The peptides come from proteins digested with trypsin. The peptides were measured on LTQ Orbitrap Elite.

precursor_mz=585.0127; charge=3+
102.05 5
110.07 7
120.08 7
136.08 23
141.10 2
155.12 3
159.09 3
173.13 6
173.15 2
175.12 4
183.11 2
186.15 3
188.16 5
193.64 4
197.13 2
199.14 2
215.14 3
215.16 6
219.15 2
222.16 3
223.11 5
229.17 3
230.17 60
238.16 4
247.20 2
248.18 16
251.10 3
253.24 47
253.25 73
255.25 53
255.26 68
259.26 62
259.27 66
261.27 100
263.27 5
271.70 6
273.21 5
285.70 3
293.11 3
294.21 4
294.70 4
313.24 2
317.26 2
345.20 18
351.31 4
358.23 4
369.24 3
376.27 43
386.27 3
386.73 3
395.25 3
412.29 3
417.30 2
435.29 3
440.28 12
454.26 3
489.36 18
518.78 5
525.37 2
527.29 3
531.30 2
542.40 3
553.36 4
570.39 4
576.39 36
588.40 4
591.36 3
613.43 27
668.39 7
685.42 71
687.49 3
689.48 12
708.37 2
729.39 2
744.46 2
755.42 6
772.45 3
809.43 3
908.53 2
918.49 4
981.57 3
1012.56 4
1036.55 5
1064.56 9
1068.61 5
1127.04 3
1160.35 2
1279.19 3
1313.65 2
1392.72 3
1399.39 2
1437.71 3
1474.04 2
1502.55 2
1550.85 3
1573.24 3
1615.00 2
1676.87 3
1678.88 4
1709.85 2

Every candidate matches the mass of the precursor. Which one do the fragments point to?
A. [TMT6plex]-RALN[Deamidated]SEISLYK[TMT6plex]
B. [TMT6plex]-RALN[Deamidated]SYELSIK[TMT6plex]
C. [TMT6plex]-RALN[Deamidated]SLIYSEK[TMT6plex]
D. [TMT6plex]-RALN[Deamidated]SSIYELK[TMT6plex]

Answer: B ([TMT6plex]-RALN[Deamidated]SYELSIK[TMT6plex]). Compare the matched b and y ions: 10 for A, 14 for B, 11 for C and 11 for D.

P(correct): 99%
Ion assignments:
* 376.27 = y1
* 489.36 = y2
* 576.39 = y3
* 689.48 = y4
* 981.57 = y6
* 1068.61 = y7
* 386.27 = b1
* 193.64 = b1++
* 570.39 = b3
* 285.70 = b3++
* 685.42 = b4
* 772.45 = b5
* 386.73 = b5++
* 1064.56 = b7
* 440.28 = b2-NH3
* 553.36 = b3-NH3
* 668.39 = b4-NH3
* 755.42 = b5-NH3
* 918.49 = b6-NH3
* 542.40 = a3
* 744.46 = a5
* 1036.55 = a7
* 102.05 = imm E
* 136.08 = imm Y
* 230.17 = cleaved tag